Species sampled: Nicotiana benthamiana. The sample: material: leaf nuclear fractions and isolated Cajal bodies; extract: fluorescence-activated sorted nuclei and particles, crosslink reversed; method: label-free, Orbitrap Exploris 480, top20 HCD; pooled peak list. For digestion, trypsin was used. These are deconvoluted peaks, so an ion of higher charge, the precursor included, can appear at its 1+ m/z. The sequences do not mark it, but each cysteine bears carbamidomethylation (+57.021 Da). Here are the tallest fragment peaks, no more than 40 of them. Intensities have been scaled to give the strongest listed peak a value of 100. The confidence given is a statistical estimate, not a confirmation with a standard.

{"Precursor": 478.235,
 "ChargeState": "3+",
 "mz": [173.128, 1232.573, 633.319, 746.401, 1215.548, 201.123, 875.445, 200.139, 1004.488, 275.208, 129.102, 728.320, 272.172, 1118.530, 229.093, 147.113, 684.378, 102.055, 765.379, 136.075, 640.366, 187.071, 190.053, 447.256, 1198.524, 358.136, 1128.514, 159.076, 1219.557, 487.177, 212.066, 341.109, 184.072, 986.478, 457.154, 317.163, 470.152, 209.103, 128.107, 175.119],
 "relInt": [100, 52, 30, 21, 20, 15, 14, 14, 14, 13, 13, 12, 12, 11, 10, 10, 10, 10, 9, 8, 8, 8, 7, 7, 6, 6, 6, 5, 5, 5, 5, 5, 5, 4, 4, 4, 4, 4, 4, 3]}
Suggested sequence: SINNEELGEGDKK (confident, 99%)
Elemental formula: C58H97N17O25 | Calculated monoisotopic mass: 1431.6842 Da | Intensity explained: 75% | Order taken from the database: S1-I2, G8-E9, G10-D11
Fragment annotation: [(102.055, "immonium E"), (129.102, "y1-H2O"), (147.113, "y1"), (159.076, "internal GE-CO"), (173.128, "a2"), (187.071, "internal GE"), (201.123, "b2"), (229.093, "internal NN"), (275.208, "y2"), (317.163, "y6 2+"), (358.136, "internal NNE"), (447.256, "y4"), (487.177, "internal NNEE"), (633.319, "y6"), (746.401, "y7"), (875.445, "y8"), (986.478, "y9-H2O"), (1004.488, "y9"), (1118.530, "y10"), (1215.548, "y11-NH3"), (1232.573, "y11")]